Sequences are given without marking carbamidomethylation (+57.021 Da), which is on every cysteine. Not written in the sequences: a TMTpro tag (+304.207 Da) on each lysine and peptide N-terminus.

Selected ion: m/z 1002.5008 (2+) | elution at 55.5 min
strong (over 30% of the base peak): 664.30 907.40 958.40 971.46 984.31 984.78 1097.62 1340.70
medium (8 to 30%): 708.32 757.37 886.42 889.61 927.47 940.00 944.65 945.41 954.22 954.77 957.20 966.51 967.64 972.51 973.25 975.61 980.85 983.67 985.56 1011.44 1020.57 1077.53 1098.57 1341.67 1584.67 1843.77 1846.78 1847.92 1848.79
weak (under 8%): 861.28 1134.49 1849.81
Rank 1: DEDAGDGIGIGTQAGAPR [80%]; DEDAGDIGGIGTQAGAPR [5%]
Annotation (best match): 907.40 (b6); 1097.62 (y12); 1340.70 (y15); 664.30 (b3); 927.47 (y10); 1341.67 (y15 isotope); 757.37 (y8); 1077.53 (b8); 1098.57 (y12 isotope); 1584.67 (y17); 1134.49 (b9)

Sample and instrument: Source species: Streptomyces formicae. Digestion was done with trypsin. The instrument in this experiment was Orbitrap Eclipse; ions were fragmented by CID. Fragment masses are of low resolution, good to about 0.5 m/z.